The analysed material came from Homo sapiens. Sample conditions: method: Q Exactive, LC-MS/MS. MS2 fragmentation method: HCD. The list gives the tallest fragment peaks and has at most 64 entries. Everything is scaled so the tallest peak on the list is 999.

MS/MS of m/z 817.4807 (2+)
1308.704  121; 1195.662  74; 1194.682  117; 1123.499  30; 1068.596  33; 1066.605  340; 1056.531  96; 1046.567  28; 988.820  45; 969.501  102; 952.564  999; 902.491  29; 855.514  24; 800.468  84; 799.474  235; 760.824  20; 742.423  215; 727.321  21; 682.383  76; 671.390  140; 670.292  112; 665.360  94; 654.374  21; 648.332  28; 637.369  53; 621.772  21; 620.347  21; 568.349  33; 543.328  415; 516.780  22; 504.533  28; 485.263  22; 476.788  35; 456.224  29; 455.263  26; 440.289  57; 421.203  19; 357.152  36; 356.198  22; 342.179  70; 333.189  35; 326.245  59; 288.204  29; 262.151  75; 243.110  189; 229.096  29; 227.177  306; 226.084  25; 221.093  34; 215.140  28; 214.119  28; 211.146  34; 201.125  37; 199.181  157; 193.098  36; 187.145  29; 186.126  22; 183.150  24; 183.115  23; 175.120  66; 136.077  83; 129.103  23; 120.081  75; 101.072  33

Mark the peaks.
y1 175.120 | y2 262.151 | y3 333.189 | y5 543.328 | y6 671.390 | y7 742.423 | y8 855.514 | y9 952.564 | y9++ 476.788 | y10 1066.605 | y12 1308.704 | b2 227.177 | b3 326.245 | b4 440.289 | b5 568.349 | b6 682.383 | b6-NH3 665.360 | a2 199.181 | internal PI-CO 183.150 | internal VN-CO 186.126 | internal PI 211.146 | internal VN 214.119 | internal NQ 243.110 | internal VNQ 342.179 | internal NQN 357.152 | internal LVNQ 455.263 | internal VNQN 456.224 | imm(Q) 101.072

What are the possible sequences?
{"LLVNQNPIAQPLASR": 0.99}

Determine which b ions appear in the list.
b2, b3, b4, b5 and b6.